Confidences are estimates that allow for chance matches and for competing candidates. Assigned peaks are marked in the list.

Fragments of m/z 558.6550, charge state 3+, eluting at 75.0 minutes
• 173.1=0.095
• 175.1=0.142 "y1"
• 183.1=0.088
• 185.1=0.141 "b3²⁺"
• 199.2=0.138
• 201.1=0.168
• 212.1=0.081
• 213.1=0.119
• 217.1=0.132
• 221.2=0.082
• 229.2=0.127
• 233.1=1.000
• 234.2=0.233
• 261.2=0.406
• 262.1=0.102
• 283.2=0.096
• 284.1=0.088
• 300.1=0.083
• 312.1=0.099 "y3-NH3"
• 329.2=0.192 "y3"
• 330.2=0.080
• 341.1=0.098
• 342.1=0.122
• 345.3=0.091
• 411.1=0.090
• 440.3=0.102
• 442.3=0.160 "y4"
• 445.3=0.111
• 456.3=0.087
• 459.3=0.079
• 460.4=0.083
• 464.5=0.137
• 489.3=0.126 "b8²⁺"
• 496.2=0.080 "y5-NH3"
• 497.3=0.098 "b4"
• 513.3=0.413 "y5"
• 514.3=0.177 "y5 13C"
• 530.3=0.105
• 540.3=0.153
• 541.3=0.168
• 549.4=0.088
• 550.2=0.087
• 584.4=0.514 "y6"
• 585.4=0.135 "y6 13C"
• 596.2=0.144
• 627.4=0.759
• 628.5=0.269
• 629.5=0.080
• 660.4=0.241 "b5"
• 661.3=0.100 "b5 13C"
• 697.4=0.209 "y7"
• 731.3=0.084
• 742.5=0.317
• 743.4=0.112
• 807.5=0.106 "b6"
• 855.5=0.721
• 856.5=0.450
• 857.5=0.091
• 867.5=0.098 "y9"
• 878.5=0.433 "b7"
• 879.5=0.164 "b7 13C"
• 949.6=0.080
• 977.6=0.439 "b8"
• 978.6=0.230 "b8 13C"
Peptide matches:
* RVIQYFAVIAAIGD[-18.0106]R | very likely
Calculated mass: 1672.9413 Da | Mass error: +1.1 ppm | Explained intensity: 35% | Backbone bonds with an ion: 11 of 14 | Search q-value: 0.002 | Source protein: Myosin-7 (MYH7, P12883) | Protein's organism: Homo sapiens

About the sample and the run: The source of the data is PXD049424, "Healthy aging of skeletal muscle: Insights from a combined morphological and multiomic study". Taxonomy: Homo sapiens. Cryosections lysed in SDS buffer with sonication, reduced (TCEP), alkylated (IAA), S-Trap trypsin digestion; nano-LC C18 120 min gradient, DIA acquisition on Orbitrap with iRT standards; MaxQuant library-based LFQ. Recorded for this sample: material: skeletal muscle biopsy; clinical group: healthy (no neuromuscular disorder); extract: whole tissue protein lysate, tryptic digest. Enzyme: trypsin. Mass spectrometer Orbitrap Fusion Lumos, fragmentation HCD. The fragment scans are low resolution (about ±0.5 m/z).